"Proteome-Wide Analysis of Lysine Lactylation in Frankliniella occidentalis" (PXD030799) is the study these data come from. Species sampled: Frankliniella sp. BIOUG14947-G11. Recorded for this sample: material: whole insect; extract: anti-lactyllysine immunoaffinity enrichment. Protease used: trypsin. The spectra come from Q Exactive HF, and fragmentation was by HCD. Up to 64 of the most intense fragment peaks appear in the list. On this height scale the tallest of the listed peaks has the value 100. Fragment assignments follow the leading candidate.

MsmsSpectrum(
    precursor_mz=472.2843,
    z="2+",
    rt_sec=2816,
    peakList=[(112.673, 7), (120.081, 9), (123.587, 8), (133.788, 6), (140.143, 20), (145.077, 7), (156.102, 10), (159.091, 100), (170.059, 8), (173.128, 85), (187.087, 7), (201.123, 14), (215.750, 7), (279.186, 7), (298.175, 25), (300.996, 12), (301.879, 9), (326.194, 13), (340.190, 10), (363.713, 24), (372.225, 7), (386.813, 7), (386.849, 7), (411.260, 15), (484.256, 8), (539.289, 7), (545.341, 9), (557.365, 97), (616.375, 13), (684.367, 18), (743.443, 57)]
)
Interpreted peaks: immonium W 159.091, y4 557.365, a2 173.128, y5 743.443, internal PK[Lactyl] 298.175, y5-NH3^2+ 363.713, b5 684.367, internal PK[Lactyl]I 411.260, b2 201.123, b4 484.256, y4^2+ 279.186, y5^2+ 372.225
Match: SLWPK[Lactyl]IK (50%); SLWPKIK[Lactyl] (40%)
These differ only in where the modification sits.
Measured neutral mass: 942.554 Da